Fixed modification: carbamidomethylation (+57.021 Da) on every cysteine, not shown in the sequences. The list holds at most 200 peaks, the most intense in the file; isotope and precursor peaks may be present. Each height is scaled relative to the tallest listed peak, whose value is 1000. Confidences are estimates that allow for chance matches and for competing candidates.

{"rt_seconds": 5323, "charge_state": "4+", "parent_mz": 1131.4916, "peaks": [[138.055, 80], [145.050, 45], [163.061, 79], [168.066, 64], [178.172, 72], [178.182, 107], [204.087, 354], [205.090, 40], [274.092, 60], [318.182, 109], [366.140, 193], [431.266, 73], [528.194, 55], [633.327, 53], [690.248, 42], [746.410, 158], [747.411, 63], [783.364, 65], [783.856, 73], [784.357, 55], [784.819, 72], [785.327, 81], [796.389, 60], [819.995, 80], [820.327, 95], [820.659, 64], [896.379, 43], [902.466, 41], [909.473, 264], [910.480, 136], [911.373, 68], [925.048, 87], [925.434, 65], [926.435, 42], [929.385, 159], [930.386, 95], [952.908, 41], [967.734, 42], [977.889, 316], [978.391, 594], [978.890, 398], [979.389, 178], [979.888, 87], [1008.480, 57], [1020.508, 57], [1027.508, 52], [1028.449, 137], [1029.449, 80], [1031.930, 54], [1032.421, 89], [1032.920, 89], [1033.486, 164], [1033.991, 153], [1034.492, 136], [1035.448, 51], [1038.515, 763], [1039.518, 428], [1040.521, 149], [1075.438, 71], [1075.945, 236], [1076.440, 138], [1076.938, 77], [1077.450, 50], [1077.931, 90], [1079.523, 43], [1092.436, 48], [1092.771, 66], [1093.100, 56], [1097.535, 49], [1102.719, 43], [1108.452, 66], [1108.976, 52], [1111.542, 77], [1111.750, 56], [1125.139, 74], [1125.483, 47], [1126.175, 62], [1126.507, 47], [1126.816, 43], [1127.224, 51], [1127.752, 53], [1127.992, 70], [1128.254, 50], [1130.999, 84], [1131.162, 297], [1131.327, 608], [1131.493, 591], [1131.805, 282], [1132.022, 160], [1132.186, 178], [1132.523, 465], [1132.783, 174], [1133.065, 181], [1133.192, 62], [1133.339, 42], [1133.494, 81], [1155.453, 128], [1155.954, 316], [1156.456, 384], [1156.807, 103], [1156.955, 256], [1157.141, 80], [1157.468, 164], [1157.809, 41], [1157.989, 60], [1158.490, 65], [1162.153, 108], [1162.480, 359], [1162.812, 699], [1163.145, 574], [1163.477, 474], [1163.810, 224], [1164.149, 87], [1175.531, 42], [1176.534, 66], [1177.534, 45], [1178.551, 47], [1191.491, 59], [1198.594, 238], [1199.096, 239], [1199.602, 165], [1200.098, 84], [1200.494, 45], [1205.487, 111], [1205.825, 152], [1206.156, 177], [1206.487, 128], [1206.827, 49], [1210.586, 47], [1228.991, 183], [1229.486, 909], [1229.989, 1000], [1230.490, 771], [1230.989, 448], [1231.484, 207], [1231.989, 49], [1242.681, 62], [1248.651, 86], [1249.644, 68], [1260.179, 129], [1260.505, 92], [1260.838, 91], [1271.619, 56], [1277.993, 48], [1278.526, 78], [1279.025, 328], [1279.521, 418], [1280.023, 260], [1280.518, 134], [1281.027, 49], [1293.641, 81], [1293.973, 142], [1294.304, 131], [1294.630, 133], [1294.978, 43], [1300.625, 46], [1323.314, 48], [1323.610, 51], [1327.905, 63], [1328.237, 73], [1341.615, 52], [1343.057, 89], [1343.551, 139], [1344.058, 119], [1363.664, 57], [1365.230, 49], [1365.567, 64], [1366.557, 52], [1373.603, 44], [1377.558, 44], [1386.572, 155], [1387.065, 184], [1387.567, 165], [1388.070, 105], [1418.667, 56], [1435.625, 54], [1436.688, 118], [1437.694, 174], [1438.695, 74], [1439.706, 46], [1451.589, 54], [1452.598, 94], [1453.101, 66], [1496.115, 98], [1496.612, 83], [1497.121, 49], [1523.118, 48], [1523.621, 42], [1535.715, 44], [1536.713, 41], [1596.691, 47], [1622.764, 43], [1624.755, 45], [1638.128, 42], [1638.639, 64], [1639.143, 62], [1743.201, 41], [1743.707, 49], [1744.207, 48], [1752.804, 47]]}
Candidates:
1. FVAISDLYEPIDDGSESQVFCSCSYDATTHFETTCN[Deamidated]DIK, probability 60%
Measured neutral mass: 4521.937 Da
Annotated peaks: 318.182 (b(3)), 431.266 (b(4)), 633.327 (b(6)), 746.410 (b(7)), 747.411 (b(7) isotope), 819.995 (y(20)^3), 820.327 (y(20)^3 isotope), 820.659 (y(20)^3 2nd isotope), 909.473 (b(8)), 910.480 (b(8) isotope), 967.734 (y(24)^3), 1020.508 (b(9)-H2O), 1032.421 (y(17)^2), 1032.920 (y(17)^2 isotope), 1038.515 (b(9)), 1039.518 (b(9) isotope), 1040.521 (b(9) 2nd isotope), 1075.945 (y(18)^2), 1076.440 (y(18)^2 isotope), 1076.938 (y(18)^2 2nd isotope), 1092.436 (y(28)^3), 1092.771 (y(28)^3 isotope), 1093.100 (y(28)^3 2nd isotope), 1127.224 (prec-NH3^4), 1131.493 (prec^4), 1155.954 (y(19)^2), 1156.456 (y(19)^2 isotope), 1156.955 (y(19)^2 2nd isotope), 1162.480 (y(30)^3), 1162.812 (y(30)^3 isotope), 1163.145 (y(30)^3 2nd isotope), 1163.477 (y(30)^3 3rd isotope), 1205.487 (y(31)^3), 1205.825 (y(31)^3 isotope), 1206.156 (y(31)^3 2nd isotope), 1206.487 (y(31)^3 3rd isotope), 1229.486 (y(20)^2), 1229.989 (y(20)^2 isotope), 1230.490 (y(20)^2 2nd isotope), 1230.989 (y(20)^2 3rd isotope), 1248.651 (b(11)), 1249.644 (b(11) isotope), 1279.025 (y(21)^2), 1279.521 (y(21)^2 isotope), 1280.023 (y(21)^2 2nd isotope), 1280.518 (y(21)^2 3rd isotope), 1343.057 (y(22)^2), 1343.551 (y(22)^2 isotope), 1344.058 (y(22)^2 2nd isotope), 1363.664 (b(12)), 1377.558 (y(23)-H2O^2), 1386.572 (y(23)^2), 1387.065 (y(23)^2 isotope), 1387.567 (y(23)^2 2nd isotope), 1388.070 (y(23)^2 3rd isotope), 1523.118 (y(26)^2), 1523.621 (y(26)^2 isotope), 1535.715 (b(14)), 1536.713 (b(14) isotope), 1622.764 (b(15)), 1638.128 (y(28)^2), 1638.639 (y(28)^2 isotope), 1639.143 (y(28)^2 2nd isotope), 1743.201 (y(30)^2), 1743.707 (y(30)^2 isotope), 1744.207 (y(30)^2 2nd isotope)

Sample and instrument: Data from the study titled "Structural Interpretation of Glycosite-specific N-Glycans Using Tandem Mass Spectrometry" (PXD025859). Sample details: organism: Mus musculus; material: brain; treatment: hexosaminidase. Digestion: trypsin. Mass spectrometer Orbitrap Fusion Lumos, fragmentation HCD.